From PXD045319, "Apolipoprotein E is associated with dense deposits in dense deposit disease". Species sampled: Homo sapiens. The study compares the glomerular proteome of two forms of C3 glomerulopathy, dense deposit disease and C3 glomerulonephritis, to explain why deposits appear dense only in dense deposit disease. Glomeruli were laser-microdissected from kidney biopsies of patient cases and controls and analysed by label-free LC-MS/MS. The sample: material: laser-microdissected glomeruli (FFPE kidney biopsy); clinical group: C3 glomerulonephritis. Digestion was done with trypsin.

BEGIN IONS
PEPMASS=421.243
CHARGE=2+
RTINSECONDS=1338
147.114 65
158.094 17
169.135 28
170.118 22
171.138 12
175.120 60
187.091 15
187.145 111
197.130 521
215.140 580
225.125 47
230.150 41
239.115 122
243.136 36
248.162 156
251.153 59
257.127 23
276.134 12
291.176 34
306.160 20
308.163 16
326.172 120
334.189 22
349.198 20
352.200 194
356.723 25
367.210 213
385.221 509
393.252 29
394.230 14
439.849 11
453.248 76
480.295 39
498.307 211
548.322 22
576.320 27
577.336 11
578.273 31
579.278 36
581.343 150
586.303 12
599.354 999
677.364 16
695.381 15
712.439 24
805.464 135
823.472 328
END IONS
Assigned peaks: 599.354 [y5], 215.140 [a2], 385.221 [y3], 367.210 [y3-H2O], 498.307 [y4], 352.200 [TIH internal], 248.162 [y2], 581.343 [y5-H2O], 239.115 [HT internal], 326.172 [b3-H2O], 453.248 [TIHT internal], 147.114 [y1], 251.153 [IH internal], 225.125 [b2-H2O], 230.150 [y2-H2O], 480.295 [y4-H2O], 243.136 [b2], 291.176 [y5-H2O^2], 576.320 [b5-H2O], 356.723 [y6^2], 712.439 [y6], 334.189 [TIH-H2O internal], 677.364 [b6-H2O], 695.381 [b6]
Best hit: EITIHTK [99%]
Modifications: none
Theoretical neutral mass: 840.4705 Da
Share of listed intensity explained: 71%
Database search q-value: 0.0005
Taxon: Homo sapiens
Observed mass: 840.471 Da
Residues the ladder does not order: none